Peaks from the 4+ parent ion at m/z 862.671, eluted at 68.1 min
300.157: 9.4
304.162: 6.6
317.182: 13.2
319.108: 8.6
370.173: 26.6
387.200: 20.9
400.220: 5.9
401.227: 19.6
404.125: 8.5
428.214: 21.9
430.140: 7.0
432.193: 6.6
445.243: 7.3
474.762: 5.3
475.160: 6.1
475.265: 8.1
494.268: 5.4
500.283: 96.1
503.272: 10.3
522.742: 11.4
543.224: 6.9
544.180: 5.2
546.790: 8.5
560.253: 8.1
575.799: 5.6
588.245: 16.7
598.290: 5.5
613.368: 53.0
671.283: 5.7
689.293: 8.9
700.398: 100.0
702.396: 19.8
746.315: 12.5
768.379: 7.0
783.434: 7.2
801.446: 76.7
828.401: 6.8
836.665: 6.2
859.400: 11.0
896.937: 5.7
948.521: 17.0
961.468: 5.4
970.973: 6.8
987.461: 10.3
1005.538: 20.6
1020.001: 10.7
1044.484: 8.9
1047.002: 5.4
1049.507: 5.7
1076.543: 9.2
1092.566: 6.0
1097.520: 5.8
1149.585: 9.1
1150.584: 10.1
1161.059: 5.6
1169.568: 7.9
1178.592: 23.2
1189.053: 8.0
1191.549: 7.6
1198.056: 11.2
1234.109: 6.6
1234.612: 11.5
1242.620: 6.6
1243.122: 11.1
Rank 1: no reliable match

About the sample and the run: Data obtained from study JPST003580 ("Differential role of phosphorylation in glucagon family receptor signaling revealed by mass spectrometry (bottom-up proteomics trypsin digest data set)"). The sample comes from Homo sapiens. Sample conditions: strain: FreeStyle 293-F; material: cells; treatment: glucagon (1-29); dose: 1 µM; time: 10 min. The proteins underwent trypsin digestion.